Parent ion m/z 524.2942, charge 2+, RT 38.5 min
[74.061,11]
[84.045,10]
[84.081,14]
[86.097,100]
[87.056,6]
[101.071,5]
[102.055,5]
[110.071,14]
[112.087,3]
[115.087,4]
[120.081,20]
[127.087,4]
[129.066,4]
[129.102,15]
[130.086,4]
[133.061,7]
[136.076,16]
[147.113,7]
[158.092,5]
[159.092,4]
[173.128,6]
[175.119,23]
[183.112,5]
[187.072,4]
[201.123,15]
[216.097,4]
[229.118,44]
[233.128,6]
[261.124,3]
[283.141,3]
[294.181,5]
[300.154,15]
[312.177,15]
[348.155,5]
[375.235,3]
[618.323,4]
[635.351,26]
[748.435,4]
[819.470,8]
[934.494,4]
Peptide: IDALPYSIR 99%
Modified residues: none
Calculated monoisotopic mass: 1046.5760 Da
Mass error: -2.1 ppm
Backbone bonds with an ion: 6 of 8
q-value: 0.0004
Precursor neutral mass: 1046.574 Da
Ion assignments: Imm-L/I = 86.097; b2 = 229.118; y5 = 635.351; y1 = 175.119; Imm-Y = 136.076; b3 = 300.154; a2 = 201.123; y7 = 819.470; internal PY-CO = 233.128; internal PYS = 348.155; y1-NH3 = 158.092; y5-NH3 = 618.323; y8 = 934.494; y6 = 748.435; internal DA = 187.072; y3 = 375.235; internal PY = 261.124; Imm-R-NH3 = 112.087

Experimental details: Enzyme used for proteolysis: trypsin. The peptide ions were fragmented by HCD.